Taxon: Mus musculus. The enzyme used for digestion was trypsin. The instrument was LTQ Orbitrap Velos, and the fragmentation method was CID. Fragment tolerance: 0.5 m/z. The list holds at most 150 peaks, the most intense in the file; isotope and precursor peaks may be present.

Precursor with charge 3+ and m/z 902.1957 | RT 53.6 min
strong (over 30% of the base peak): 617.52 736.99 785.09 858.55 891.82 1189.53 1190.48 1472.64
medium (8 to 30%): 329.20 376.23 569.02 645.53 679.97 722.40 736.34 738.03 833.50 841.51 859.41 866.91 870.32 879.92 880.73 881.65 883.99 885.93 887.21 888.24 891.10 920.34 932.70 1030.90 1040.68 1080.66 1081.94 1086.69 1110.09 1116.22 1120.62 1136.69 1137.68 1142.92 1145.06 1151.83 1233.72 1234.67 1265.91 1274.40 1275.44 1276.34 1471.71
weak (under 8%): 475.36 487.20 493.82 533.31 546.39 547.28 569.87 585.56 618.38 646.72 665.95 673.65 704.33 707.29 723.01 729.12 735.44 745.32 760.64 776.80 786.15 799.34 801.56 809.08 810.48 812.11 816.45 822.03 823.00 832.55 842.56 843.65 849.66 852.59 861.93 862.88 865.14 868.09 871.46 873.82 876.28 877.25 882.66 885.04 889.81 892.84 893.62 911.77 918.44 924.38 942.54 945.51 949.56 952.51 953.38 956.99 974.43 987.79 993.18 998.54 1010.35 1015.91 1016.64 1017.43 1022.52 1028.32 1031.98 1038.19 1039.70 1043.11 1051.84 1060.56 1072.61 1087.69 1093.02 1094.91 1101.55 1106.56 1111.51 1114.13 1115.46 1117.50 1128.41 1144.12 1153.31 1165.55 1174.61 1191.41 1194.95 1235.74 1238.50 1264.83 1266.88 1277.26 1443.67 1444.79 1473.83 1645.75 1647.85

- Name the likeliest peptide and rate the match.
  (+229.16)-SSQAAAARPASMLPPPTPVVAVK(+229.16) (prob. 0.99)

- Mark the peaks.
  376.23 -> y1, 475.36 -> y2, 546.39 -> y3, 569.02 -> y9++, 617.52 -> y10++, 645.53 -> y4, 646.72 -> y4 M+1, 679.97 -> b12++, 736.34 -> b13++, 745.32 -> b6, 785.09 -> b14++, 816.45 -> b7, 833.50 -> b15++, 841.51 -> y6, 842.56 -> y6 M+1, 866.91 -> y15++, 932.70 -> b17++, 942.54 -> y7, 1030.90 -> b19++, 1039.70 -> y8, 1136.69 -> y9, 1233.72 -> y10, 1471.71 -> b13, 1472.64 -> b13 M+1

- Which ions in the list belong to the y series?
  y1, y2, y3, y4, y6, y7, y8, y9, y10 and y15.

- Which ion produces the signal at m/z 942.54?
  mz=942.54; ion=y7; description=the last 7 residues (TPVVAVK), charge 1+

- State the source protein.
  Protein FAM110C (Fam110c, Q8VE94), residues 161 to 183.